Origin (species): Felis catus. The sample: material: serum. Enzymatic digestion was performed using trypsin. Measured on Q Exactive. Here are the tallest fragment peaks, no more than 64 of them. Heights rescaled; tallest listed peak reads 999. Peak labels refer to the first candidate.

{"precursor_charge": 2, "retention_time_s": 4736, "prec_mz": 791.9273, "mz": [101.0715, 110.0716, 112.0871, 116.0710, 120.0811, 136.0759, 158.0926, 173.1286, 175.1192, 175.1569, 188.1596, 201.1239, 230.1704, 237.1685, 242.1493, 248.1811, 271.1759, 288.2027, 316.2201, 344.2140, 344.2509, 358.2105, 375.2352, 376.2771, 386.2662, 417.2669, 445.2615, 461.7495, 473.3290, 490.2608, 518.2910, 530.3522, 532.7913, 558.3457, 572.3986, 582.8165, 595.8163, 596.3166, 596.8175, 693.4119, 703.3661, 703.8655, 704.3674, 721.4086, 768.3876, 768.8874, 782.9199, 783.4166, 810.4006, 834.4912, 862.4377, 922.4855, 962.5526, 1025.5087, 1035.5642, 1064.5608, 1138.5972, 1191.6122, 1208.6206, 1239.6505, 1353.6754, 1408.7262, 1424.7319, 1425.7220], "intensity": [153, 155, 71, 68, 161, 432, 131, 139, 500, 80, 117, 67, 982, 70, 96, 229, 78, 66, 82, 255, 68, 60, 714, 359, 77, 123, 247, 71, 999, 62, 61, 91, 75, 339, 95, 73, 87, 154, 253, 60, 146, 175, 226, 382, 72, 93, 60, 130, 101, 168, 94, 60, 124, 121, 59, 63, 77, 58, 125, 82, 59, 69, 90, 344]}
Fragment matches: 175.1192 is y1 +R, 288.2027 is y2 +L, 375.2352 is y3 +S, 490.2608 is y4 +D, 862.4377 is y7 +LQM, 1025.5087 is y8 +Y, 1138.5972 is y9 +L, 1239.6505 is y10 +T, 344.2140 is b1 +[TMT6plex]-N, 445.2615 is b2 +T, 558.3457 is b3 +L, 721.4086 is b4 +Y, 834.4912 is b5 +L, 962.5526 is b6 +Q, 1208.6206 is b8 +MD, 1408.7262 is b10 +SL, 158.0926 is y1-NH3, 271.1759 is y2-NH3, 358.2105 is y3-NH3, 316.2201 is a1, 417.2669 is a2, 530.3522 is a3, 693.4119 is a4, 782.9199 is parent-H2O++, 783.4166 is parent-NH3++, 173.1286 is internal SL-CO, 201.1239 is internal SL, 242.1493 is internal LQ, 101.0715 is imm(Q), 112.0871 is imm(R-NH3), 136.0759 is imm(Y), 230.1704 is whole tag
Possible peptides:
1) [TMT6plex]-NTLYLQMDSLR (0.99)
Elemental formula: C66[13C]4H116N17[15N]O21S
Calculated monoisotopic mass: 1581.8388 Da
Mass error: +0.8 ppm
Taxon: Felis catus
Cleavage: one end was not made by the enzyme
Order not fixed by the main ion series: none